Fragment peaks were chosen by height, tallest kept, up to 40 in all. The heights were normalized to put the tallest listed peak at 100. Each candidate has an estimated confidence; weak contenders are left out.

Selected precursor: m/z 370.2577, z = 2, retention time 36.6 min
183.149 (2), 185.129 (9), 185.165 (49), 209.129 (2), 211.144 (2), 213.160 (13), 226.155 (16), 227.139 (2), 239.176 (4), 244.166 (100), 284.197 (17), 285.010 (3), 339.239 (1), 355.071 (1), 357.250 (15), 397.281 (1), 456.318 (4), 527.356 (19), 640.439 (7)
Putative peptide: VLAVLPK
Probability: 0.99
Also possible: none found
Theoretical neutral mass: 738.5004 Da | Intensity explained: 96% | Backbone bonds with an ion: 5 of 6 | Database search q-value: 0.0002 | Source protein: DEAD-box ATP-dependent RNA helicase RhpA (deaD-2, Q8KDL3) | Protein's organism: Chlorobaculum tepidum | Neutral mass: 738.501 Da | Order not fixed by the main ion series: P6-K7
Peaks accounted for:
ion	m/z
y2	244.17
y3	357.25
y4	456.32
y5	527.36
y6	640.44
b2	213.16
b3	284.20
y2-H2O	226.16
y2-NH3	227.14
y3-H2O	339.24
a2	185.17
internal LP-CO	183.15
internal LA	185.13
internal LP	211.14
internal LAVL	397.28

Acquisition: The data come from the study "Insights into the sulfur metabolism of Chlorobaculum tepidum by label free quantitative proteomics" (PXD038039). Organism(s): Chlorobaculum tepidum TLS. Sample details: material: extracellular sulfur globules; time: 40 hours post incubation. Digestion: trypsin. Spectra were acquired by HCD fragmentation.